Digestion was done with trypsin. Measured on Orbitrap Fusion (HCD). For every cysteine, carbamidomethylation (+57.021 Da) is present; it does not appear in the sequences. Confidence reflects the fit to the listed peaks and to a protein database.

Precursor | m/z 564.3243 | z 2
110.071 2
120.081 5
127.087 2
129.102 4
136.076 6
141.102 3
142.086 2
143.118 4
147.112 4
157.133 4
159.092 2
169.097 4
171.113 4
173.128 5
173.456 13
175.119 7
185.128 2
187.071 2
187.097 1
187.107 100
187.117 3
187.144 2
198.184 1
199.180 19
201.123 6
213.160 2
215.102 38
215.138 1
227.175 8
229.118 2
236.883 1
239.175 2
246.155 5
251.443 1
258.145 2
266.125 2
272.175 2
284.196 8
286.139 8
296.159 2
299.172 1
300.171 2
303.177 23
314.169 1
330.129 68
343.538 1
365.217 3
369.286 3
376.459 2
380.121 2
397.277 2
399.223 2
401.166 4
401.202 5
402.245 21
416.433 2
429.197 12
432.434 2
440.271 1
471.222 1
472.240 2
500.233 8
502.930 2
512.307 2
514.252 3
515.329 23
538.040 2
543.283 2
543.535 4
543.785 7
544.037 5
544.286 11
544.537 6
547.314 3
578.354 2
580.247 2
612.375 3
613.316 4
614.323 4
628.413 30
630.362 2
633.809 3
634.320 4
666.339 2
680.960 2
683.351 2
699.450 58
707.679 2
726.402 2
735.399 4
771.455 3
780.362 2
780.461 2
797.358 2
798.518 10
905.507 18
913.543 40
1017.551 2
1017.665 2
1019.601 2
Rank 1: no confident match